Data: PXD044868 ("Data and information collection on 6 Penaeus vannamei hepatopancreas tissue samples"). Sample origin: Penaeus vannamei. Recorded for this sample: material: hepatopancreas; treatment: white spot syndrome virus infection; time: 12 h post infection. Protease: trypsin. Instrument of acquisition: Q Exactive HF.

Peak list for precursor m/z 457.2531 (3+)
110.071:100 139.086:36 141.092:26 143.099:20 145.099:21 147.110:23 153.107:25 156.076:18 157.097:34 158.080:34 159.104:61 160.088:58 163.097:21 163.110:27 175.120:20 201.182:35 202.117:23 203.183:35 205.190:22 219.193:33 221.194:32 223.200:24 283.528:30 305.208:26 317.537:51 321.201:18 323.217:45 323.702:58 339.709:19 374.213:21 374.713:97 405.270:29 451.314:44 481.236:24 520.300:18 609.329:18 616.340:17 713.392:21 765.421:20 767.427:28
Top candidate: [iTRAQ8plex]-GASHPAIAEGR
Confidence: low
Marked peaks:
m/z 110.071: immonium H
m/z 405.270: a2
m/z 713.392: y7
m/z 175.120: y1
m/z 520.300: b3
m/z 616.340: y6